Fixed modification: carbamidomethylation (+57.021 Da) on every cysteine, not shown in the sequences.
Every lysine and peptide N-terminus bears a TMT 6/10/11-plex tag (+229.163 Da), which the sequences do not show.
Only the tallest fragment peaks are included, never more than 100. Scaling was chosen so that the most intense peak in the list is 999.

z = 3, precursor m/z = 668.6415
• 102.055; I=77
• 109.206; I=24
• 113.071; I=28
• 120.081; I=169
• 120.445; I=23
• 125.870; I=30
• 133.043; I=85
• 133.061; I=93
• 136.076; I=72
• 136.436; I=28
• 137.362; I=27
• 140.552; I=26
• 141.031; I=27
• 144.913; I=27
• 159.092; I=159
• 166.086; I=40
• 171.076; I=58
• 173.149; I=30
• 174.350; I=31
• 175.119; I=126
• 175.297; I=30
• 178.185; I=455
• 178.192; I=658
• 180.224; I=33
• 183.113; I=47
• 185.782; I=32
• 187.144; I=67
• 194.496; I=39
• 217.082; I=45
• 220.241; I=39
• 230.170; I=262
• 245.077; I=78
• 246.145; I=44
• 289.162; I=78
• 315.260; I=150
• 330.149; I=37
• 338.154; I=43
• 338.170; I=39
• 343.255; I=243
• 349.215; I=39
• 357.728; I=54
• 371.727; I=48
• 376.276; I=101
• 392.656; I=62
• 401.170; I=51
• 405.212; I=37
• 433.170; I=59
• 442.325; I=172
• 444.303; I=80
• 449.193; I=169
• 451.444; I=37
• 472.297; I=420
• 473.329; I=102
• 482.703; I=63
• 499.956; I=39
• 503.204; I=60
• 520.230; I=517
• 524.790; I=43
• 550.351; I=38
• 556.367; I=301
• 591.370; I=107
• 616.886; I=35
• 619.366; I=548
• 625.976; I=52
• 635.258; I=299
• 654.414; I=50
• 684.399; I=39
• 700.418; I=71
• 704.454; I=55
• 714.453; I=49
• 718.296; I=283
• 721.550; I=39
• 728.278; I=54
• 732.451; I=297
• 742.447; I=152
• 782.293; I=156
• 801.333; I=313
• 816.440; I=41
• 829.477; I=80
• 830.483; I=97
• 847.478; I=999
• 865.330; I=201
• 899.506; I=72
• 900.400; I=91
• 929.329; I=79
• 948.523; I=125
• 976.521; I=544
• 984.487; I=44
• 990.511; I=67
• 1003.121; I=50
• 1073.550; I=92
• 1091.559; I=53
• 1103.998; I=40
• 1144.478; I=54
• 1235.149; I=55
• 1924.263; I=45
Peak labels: 175.12 -> y1 +R, 289.16 -> y2 +N, 449.19 -> y3 +C, 520.23 -> y4 +A, 635.26 -> y5 +D, 782.29 -> y6 +M(+15.99), 929.33 -> y7 +M(+15.99), 343.26 -> b1 +I, 472.30 -> b2 +E, 619.37 -> b3 +F, 732.45 -> b4 +L, 847.48 -> b5 +D, 976.52 -> b6 +E, 503.20 -> y4-17, 718.30 -> y6-64, 865.33 -> y7-64, 315.26 -> a1, 444.30 -> a2, 591.37 -> a3, 704.45 -> a4, 948.52 -> a6, 217.08 -> int. DE-28, 245.08 -> int. DE, 102.06 -> imm E, 120.08 -> imm F, 133.04 -> imm C(cam), 230.17 -> intact tag
Top candidate: IEFLDEVM(+15.99)M(+15.99)DACNR
Confidence: 99%
Elemental formula: C80[13C]4H135N20[15N]O29S3 | Mass error: +1.3 ppm | Bonds covered: 13 of 13 | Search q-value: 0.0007 | From protein: Probable D-lactate dehydrogenase, mitochondrial (LDHD, Q86WU2) | Location: 299-312 | Stretches of unproven order: none

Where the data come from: Sample: Homo sapiens. The protein sample was treated with trypsin for digestion. Fragmentation was carried out by HCD, with Q Exactive as the instrument.